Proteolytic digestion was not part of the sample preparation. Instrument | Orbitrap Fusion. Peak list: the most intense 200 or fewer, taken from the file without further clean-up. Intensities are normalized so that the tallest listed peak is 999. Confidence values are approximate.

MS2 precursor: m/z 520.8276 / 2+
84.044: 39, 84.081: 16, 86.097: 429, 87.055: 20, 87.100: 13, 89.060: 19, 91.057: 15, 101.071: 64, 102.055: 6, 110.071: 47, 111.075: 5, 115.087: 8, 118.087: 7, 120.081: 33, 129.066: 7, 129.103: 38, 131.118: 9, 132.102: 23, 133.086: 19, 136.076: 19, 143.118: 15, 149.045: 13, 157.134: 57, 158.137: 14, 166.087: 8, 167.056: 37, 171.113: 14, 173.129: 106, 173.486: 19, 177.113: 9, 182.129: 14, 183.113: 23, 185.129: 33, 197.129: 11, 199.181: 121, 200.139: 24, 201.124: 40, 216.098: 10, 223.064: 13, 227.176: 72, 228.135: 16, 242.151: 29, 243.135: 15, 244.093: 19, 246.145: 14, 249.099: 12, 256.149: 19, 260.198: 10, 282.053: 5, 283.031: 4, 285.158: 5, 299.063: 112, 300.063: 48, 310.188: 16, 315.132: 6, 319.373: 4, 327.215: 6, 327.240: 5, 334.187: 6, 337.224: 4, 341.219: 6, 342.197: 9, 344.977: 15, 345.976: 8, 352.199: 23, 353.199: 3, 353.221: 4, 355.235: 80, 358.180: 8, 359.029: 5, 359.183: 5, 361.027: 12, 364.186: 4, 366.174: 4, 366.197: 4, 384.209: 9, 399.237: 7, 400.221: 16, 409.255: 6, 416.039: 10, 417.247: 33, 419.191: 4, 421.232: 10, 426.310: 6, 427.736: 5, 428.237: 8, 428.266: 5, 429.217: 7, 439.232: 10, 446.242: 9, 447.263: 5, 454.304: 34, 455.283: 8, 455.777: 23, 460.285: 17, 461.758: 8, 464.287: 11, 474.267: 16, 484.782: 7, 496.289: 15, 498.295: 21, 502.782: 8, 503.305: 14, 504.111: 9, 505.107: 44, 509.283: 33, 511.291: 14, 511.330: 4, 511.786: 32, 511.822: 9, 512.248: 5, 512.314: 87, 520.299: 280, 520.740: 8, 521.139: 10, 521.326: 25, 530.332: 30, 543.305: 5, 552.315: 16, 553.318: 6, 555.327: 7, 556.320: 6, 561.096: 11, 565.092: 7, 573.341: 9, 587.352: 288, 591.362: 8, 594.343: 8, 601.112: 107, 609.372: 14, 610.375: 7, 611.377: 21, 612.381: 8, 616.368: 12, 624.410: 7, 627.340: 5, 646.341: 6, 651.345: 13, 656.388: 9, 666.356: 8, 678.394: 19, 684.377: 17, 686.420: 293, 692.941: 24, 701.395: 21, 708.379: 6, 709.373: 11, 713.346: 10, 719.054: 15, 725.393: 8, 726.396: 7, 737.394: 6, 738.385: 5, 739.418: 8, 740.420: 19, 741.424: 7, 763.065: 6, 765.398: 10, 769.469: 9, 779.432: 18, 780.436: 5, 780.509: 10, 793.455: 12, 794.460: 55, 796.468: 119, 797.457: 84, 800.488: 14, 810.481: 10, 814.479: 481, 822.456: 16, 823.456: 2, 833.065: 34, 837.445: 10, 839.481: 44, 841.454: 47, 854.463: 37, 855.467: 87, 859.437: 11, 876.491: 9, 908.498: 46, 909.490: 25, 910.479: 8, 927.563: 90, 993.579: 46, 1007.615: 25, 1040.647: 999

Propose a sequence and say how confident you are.
ILQVGLREL, very high

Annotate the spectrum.
84.044 E-H2O immonium, 86.097 L/I immonium, 87.100 L/I immonium M+1, 101.071 Q immonium, 102.055 E immonium, 132.102 y1, 143.118 internal GL-CO, 171.113 internal GL, 199.181 a2, 200.139 internal QV-CO, 227.176 b2, 228.135 internal QV, 242.151 internal LQ, 243.135 y2-H2O, 285.158 internal QVG, 327.215 internal GLR, 327.240 a3, 337.224 b3-H2O, 341.219 internal LQV, 355.235 b3, 399.237 y3-H2O, 400.221 y3-NH3, 417.247 y3, 426.310 a4, 454.304 b4, 455.283 b8^2, 455.777 y8-NH3^2, 464.287 y8^2, 511.330 b5, 511.822 prec-H2O^2, 512.314 prec-NH3^2, 530.332 y4, 587.352 y5, 624.410 b6, 686.420 y6, 780.509 b7, 796.468 y7-H2O, 797.457 y7-NH3, 814.479 y7, 927.563 y8, 1040.647 prec
Likely also present: SLYSGRVIF [z=2] - 166.087 y1, 201.124 b2, 364.186 b3, 591.362 y5, 678.394 y6, 841.454 y7, 876.491 b8